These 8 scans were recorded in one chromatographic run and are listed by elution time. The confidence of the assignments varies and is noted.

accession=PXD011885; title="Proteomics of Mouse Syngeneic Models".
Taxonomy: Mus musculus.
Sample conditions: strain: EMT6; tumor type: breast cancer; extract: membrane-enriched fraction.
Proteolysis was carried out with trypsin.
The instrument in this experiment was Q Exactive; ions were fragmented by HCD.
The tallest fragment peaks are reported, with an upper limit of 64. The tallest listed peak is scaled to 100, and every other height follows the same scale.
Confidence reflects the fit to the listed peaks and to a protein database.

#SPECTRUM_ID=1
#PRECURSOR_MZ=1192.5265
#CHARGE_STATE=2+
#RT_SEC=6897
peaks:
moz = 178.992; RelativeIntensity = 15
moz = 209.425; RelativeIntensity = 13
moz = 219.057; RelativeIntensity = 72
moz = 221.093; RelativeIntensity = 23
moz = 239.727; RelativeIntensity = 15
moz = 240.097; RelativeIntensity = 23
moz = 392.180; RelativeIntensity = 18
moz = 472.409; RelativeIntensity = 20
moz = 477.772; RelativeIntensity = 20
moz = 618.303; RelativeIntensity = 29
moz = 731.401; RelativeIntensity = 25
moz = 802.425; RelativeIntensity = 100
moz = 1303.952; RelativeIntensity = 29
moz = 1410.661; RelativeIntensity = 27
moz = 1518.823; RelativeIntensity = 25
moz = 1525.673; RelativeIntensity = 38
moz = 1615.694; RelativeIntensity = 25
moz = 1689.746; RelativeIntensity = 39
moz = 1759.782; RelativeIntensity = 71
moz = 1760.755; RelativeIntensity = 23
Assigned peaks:
* 618.303 = y(5)
* 731.401 = y(6) +L
* 802.425 = y(7) +A
* 1410.661 = y(12)
* 1525.673 = y(13) +D
* 1759.782 = y(15) +AY
* 221.093 = b(2) +GY
* 392.180 = int(DYI)
Call: GYEQFAYDGC(+57.02)DYIALNEDLK 90%
Share of listed intensity explained: 51% | Backbone bonds with an ion: 7 of 19

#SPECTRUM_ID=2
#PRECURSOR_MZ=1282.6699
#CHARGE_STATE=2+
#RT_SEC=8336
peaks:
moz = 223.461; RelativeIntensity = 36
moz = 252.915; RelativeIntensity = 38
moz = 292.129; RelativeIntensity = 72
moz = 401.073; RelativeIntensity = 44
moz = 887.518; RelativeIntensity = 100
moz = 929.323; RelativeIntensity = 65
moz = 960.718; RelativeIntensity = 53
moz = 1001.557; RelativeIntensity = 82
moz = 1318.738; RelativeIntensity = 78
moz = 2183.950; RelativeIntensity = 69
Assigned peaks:
* 887.518 = y(9)
* 1001.557 = y(10) +N
* 1318.738 = y(13) +FGL
* 292.129 = b(2) +YQ
Call: YQIEAGNELDLFGLNPSSGVLSLK 60%

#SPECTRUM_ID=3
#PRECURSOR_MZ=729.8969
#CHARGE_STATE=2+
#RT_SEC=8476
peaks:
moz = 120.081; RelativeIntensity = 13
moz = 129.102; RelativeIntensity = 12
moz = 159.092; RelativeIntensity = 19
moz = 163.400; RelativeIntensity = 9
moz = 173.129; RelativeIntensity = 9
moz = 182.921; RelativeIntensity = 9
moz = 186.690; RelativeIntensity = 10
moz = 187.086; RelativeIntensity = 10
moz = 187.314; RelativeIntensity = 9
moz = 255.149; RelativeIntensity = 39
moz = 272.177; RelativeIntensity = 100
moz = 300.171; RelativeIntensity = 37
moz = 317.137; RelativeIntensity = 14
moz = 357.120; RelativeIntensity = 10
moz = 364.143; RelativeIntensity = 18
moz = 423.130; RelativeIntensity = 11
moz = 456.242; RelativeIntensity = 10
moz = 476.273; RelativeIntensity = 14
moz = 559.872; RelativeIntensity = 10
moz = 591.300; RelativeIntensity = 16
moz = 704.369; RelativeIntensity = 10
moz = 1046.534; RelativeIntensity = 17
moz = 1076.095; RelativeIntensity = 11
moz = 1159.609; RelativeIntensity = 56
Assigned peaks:
* 476.273 = y(4)
* 591.300 = y(5) +D
* 704.369 = y(6) +I
* 1046.534 = y(9) +DNI
* 1159.609 = y(10) +I
* 300.171 = b(2) +WI
* 129.102 = y(1)-H2O
* 272.177 = a(2)
* 456.242 = int(IIDN)
* 159.092 = imm. W
Call: WIIDNIIDSIEK 90%
Share of listed intensity explained: 62% | Backbone bonds with an ion: 5 of 11

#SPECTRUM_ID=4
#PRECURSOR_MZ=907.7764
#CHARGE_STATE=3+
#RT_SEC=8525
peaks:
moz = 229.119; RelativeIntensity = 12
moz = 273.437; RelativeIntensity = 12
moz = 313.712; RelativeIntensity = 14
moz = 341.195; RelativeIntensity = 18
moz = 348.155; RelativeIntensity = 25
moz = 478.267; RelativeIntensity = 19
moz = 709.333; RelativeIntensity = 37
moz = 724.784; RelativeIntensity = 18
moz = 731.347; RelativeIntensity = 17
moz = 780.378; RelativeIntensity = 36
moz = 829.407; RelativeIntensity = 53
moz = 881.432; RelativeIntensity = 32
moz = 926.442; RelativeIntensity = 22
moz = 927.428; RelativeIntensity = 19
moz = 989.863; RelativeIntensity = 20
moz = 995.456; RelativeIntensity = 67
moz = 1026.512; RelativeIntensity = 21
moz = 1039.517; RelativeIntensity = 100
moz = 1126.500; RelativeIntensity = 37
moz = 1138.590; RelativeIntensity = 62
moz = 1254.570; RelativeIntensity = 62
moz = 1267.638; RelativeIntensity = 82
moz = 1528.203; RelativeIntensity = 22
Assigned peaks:
* 478.267 = y(4)
* 709.333 = y(6) +AC(+57.02)
* 780.378 = y(7) +A
* 881.432 = y(8) +T
* 995.456 = y(9) +N
* 1126.500 = y(10) +M
* 1254.570 = y(12) +GA
* 348.155 = b(3) +FEA
* 926.442 = b(9)
* 1039.517 = b(10) +L
* 1138.590 = b(11) +V
* 1267.638 = b(12) +E
* 229.119 = int(VE)
Call: FEALAAHDALVELSGAMNTAAC(+57.02)SLMK 90%
Share of listed intensity explained: 73% | Backbone bonds with an ion: 12 of 25

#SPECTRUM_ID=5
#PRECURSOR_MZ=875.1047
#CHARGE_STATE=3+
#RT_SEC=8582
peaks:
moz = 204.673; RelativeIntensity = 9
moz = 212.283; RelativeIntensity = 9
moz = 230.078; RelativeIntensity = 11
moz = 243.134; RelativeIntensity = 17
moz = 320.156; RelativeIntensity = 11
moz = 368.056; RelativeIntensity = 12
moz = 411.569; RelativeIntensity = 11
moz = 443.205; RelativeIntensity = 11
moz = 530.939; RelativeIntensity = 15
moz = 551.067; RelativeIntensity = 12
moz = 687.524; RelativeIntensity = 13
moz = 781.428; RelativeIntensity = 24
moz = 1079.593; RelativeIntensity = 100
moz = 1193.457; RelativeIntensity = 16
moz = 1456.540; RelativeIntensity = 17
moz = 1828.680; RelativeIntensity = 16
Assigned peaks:
* 781.428 = y(6)
* 1079.593 = y(9) +GQI
* 243.134 = b(2) +IE
* 230.078 = int(ND)
Call: IELNDSINENSDTVGQIVQYIMK 60%

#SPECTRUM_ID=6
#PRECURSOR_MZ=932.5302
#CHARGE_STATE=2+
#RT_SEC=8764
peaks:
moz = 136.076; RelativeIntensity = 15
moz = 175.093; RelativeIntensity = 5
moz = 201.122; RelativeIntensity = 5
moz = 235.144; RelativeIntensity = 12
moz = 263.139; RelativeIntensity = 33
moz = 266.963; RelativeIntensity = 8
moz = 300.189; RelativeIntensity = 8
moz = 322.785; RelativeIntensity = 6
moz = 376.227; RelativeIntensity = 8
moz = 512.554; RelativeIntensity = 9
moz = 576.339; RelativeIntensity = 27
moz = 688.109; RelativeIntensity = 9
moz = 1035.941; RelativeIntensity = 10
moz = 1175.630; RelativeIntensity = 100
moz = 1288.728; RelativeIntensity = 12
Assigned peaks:
* 1175.630 = y(11)
* 263.139 = b(2) +VY
* 376.227 = b(3) +I
* 576.339 = b(5) +SL
* 235.144 = a(2)
* 201.122 = int(IS)
* 136.076 = imm. Y
Call: VYISLLPLDDGLSLAFK 90%
Share of listed intensity explained: 75% | Backbone bonds with an ion: 4 of 16

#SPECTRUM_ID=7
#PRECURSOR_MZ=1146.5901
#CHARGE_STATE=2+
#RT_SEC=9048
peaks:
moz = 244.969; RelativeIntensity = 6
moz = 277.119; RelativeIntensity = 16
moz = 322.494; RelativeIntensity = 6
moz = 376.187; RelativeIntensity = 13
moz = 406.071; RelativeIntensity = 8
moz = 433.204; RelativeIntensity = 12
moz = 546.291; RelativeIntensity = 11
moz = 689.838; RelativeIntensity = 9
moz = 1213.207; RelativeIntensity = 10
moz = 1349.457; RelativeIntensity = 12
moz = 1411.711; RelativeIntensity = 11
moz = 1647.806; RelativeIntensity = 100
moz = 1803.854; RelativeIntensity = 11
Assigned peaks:
* 1647.806 = y(14)
* 277.119 = b(2) +FE
* 376.187 = b(3) +V
* 546.291 = b(5) +LG
Call: FEVLGVPFSLQLWDTAGQER 60%

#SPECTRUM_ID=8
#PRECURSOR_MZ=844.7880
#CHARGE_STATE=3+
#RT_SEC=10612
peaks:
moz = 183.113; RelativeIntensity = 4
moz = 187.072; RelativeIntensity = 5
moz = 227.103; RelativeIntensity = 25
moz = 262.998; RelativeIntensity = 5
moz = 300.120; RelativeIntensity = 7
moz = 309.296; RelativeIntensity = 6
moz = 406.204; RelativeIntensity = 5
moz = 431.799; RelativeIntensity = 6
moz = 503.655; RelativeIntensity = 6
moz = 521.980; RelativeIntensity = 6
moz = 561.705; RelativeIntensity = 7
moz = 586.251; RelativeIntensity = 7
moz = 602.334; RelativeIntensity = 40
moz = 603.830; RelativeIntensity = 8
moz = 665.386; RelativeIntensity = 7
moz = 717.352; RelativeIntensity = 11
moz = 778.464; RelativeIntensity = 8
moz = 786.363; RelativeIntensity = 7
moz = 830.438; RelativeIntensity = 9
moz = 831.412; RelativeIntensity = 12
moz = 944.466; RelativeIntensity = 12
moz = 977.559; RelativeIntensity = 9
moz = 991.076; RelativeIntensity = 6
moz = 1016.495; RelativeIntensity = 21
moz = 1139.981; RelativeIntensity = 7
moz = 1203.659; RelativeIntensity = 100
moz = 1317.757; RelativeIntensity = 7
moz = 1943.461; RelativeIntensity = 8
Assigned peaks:
* 665.386 = y(5)
* 778.464 = y(6) +L
* 977.559 = y(8) +AQ
* 1203.659 = y(10) +PE
* 602.334 = y(10)²⁺
* 717.352 = b(6)
* 830.438 = b(7) +L
* 1016.495 = b(9) +GE
* 586.251 = b(5)-H2O
* 187.072 = int(GE)
* 227.103 = int(PE)
Call: MTLEELLGEISLPEAQLYELLK 90%
Share of listed intensity explained: 67% | Backbone bonds with an ion: 7 of 21